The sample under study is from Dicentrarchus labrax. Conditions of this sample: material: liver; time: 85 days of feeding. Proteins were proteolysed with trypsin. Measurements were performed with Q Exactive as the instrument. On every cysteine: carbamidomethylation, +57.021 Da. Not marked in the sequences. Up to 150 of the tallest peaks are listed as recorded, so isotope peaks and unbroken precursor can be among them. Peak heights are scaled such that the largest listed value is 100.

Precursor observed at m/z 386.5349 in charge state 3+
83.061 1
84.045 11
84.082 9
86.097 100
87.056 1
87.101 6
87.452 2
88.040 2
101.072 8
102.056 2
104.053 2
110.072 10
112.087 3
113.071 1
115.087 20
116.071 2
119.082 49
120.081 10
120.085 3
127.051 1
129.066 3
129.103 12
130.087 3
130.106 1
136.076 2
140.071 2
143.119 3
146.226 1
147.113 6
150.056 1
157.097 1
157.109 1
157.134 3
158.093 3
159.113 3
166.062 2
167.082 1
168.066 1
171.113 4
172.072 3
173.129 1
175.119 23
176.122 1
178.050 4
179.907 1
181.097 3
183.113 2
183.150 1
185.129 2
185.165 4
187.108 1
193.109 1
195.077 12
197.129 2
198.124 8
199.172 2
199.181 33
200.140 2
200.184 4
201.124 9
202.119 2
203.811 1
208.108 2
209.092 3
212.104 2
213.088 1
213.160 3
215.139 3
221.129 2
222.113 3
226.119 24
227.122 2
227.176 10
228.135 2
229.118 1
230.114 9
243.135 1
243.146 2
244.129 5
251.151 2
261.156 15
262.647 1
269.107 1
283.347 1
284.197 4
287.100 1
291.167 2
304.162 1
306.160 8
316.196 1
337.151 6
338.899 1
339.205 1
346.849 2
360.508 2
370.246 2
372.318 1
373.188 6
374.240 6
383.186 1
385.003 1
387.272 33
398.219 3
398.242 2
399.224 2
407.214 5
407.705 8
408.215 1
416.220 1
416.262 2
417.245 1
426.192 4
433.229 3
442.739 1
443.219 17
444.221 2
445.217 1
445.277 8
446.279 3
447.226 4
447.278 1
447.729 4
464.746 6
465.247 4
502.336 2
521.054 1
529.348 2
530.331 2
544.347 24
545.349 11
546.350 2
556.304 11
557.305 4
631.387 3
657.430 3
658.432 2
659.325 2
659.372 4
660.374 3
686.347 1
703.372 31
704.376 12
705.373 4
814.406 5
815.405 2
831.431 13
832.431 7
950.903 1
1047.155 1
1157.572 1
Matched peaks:
  175.119 y1 +R
  306.160 y2 +M
  443.219 y3 +H
  222.113 y3^2+
  556.304 y4 +L
  703.372 y5 +F
  831.431 y6 +Q
  416.220 y6^2+
  464.746 y7^2+ +P
  230.114 b2 +TQ
  157.109 y1-H2O
  158.093 y1-NH3
  426.192 y3-NH3
  686.347 y5-NH3
  814.406 y6-NH3
  407.705 y6-NH3^2+
  212.104 b2-H2O
  213.088 b2-NH3
  202.119 a2
  373.188 internal-PQF
  398.219 internal-FLH
  84.045 Q-NH3 immonium
  86.097 L/I immonium
  101.072 Q immonium
  104.053 M immonium
  110.072 H immonium
  112.087 R-NH3 immonium
  120.081 F immonium
  87.101 L/I immonium M+1
  176.122 y1 M+1
  444.221 y3 M+1
  465.247 y7^2+ M+1
  557.305 y4 M+1
  704.376 y5 M+1
  705.373 y5 M+2
  815.405 y6-NH3 M+1
  832.431 y6 M+1
Match: TQPQFLHMR, 99%
Formula: C51H80N16O13S
Calculated monoisotopic mass: 1156.5811 Da
Cleavages seen: 7 of 8
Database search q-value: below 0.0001
Protein match: UV excision repair protein RAD23 (rad23aa, A0A8P4KBJ0)
Protein positions: 241-249
Organism: Dicentrarchus labrax
Measured neutral mass: 1156.583 Da
Order taken from the database: T1-Q2